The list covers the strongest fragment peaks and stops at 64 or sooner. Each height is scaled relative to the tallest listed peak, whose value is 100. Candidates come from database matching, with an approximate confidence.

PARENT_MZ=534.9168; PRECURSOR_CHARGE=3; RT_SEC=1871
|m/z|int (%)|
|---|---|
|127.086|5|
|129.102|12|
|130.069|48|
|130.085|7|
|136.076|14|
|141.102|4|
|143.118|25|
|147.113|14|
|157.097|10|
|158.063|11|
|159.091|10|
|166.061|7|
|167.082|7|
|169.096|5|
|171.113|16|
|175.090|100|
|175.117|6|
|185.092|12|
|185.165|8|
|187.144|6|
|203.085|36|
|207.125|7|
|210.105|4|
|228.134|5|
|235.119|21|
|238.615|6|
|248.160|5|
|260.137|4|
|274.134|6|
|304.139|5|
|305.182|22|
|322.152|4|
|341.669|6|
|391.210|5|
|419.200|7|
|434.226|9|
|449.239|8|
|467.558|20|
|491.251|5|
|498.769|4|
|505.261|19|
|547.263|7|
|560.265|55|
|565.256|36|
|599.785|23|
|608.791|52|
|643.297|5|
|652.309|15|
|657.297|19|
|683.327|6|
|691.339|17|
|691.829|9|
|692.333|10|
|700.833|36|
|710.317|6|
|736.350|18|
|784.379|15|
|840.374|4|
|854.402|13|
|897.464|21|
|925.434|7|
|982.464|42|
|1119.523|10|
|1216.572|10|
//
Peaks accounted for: 147.11 [y1 +K], 248.16 [y2 +T], 305.18 [y3 +G], 434.23 [y4 +E], 505.26 [y5 +A], 691.34 [y6 +W], 854.40 [y7 +Y], 925.43 [y8 +A], 982.46 [y9 +G], 1119.52 [y10 +H], 560.27 [y10^2], 1216.57 [y11 +P], 608.79 [y11^2], 652.31 [y12^2 +S], 700.83 [y13^2 +P], 467.56 [y13^3], 736.35 [y14^2 +A], 203.09 [b2 +MA], 129.10 [y1-H2O], 130.09 [y1-NH3], 599.79 [y11-H2O^2], 643.30 [y12-H2O^2], 691.83 [y13-H2O^2], 175.09 [a2], 141.10 [int AP-CO], 157.10 [int PS-CO], 167.08 [int PS-H2O], 169.10 [int AP], 185.09 [int PS], 207.13 [int PH-CO], 235.12 [int PH], 304.14 [int SPH-H2O], 322.15 [int SPH], 419.20 [int PSPH], 547.26 [int PSPHGA], 136.08 [Imm-Y], 159.09 [Imm-W], 692.33 [y13-H2O^2 13C]
Suggested sequence: MAPSPHGAYWAEGTK, probability 0.99
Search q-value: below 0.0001 | From protein: Carbohydrate ABC transporter substrate-binding protein, CUT1 family (Pden_4387, A1BAA7) | Location: 378-392 | Protein's organism: Paracoccus denitrificans | Precursor neutral mass: 1601.729 Da | Residues the ladder does not order: none

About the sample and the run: The sample is from Paracoccus denitrificans SD1. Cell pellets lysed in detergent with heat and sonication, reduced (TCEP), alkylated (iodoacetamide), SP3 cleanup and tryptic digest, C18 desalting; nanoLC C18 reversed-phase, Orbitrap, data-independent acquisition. Sample details: material: cells. The digestion used trypsin. The measurements used Orbitrap Exploris 480 as the mass spectrometer and HCD for fragmentation.